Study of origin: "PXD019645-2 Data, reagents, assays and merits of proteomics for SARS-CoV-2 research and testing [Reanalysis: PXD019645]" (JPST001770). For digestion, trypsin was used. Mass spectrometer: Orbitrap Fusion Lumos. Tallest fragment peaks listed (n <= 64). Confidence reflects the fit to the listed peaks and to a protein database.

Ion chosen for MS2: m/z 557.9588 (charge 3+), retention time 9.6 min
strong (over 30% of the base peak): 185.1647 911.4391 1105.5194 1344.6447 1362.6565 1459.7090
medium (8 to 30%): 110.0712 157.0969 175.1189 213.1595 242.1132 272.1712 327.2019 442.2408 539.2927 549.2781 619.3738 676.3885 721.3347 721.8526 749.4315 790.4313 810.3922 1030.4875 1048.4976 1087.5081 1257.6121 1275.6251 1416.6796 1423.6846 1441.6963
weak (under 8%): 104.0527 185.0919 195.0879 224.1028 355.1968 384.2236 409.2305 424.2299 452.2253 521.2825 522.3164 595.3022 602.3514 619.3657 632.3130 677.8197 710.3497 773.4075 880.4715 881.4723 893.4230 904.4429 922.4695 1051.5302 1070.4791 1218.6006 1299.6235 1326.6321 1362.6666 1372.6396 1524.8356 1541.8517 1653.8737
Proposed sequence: VLPSGIGHTTNC(cam)FLR (confidence 99%)
PTMs: carbamidomethylation on C12 | Molecular formula: C73H118N22O21S | Precursor mass error: -1.0 ppm | Measured neutral mass: 1670.855 Da
Peak annotations: 110.0712 (immonium H) | 157.0969 (internal PS-CO) | 175.1189 (y1) | 185.0919 (internal PS) | 185.1647 (a2) | 195.0879 (internal GH) | 213.1595 (b2) | 224.1028 (internal PSG-H2O) | 242.1132 (internal PSG) | 355.1968 (internal LPSG) | 539.2927 (b11++) | 549.2781 (internal PSGIGH) | 595.3022 (y4) | 810.3922 (y6) | 893.4230 (y7-H2O) | 911.4391 (y7) | 1030.4875 (y8-H2O) | 1048.4976 (y8) | 1087.5081 (y9-H2O) | 1105.5194 (y9) | 1218.6006 (y10) | 1257.6121 (y11-H2O) | 1275.6251 (y11) | 1344.6447 (y12-H2O) | 1362.6565 (y12) | 1441.6963 (y13-H2O) | 1459.7090 (y13)